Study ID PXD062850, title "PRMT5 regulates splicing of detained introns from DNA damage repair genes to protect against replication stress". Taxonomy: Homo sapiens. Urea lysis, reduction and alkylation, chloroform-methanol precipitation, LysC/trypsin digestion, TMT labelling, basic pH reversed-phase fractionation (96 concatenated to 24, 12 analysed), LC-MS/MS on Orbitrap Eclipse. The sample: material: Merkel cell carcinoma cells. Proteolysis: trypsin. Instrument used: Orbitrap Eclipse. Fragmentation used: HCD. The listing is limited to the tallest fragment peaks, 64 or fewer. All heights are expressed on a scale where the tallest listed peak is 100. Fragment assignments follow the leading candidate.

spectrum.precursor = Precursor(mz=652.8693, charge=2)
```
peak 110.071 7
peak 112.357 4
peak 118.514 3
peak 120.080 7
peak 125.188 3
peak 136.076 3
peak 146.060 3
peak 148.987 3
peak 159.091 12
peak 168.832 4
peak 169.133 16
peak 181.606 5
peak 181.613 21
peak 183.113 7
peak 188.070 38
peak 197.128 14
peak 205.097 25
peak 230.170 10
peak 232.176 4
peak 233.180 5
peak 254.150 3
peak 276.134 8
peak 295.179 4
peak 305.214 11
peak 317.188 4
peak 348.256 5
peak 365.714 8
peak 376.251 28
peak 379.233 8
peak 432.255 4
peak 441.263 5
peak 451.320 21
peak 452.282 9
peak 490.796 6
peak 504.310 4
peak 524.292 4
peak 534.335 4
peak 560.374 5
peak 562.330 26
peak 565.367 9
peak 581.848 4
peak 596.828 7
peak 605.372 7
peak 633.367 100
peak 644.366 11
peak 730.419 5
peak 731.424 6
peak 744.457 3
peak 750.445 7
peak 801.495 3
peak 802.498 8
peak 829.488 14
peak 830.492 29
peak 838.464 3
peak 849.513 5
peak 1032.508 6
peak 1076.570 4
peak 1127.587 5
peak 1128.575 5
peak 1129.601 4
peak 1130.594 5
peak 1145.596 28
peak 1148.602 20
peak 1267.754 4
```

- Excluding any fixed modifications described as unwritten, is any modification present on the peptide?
  Yes, this peptide has a TMTpro tag on the N-terminus.

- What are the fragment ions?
  y1 +W 205.097, y2 +A 276.134, b1 +(tmtpro)-A 376.251, b2 +W 562.330, b3 +A 633.367, b4 +P 730.419, b5 +V 829.488, a1 348.256, a2 534.335, a3 605.372, a5 801.495, W immonium 159.091, whole tag 305.214

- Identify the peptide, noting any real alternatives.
  (tmtpro)-AWAPVISAW (confidence 0.99)

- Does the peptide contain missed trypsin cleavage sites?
  Missed sites: 0.

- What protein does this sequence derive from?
  Integrator complex subunit 5 (INTS5, Q6P9B9), residues 139 to 147.

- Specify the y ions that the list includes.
  y1 and y2.